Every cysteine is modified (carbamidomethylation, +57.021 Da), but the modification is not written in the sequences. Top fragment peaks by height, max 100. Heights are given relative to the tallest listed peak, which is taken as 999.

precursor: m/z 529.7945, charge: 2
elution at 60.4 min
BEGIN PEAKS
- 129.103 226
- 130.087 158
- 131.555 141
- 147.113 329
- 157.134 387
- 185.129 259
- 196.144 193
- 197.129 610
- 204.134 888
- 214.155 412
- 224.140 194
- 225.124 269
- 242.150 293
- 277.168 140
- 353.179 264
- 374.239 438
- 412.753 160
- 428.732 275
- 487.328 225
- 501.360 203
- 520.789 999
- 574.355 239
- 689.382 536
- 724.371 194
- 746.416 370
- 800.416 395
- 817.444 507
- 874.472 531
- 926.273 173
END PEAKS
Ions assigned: 147.11: y_1, 204.13: y_2, 374.24: y_4, 487.33: y_5, 574.36: y_6, 689.38: y_7, 817.44: y_8, 242.15: b_2, 129.10: y_1-H2O, 130.09: y_1-NH3, 800.42: y_8-NH3, 224.14: b_2-H2O, 225.12: b_2-NH3, 353.18: b_3-NH3, 724.37: b_7-H2O, 214.16: a_2, 520.79: prec-H2O++
Possible peptides:
1. QLQDSLGLGK: 99%
Theoretical neutral mass: 1057.5768 Da
Error: -2.2 ppm
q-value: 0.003

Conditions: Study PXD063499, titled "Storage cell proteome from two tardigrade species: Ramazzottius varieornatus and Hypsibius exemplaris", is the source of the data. Species in the dataset: Ramazzottius varieornatus and Hypsibius exemplaris. Recorded for this sample: material: storage cells; treatment: starved 48 h. The digest was prepared with trypsin. MS instrument: Orbitrap Exploris 480 | fragmentation: HCD.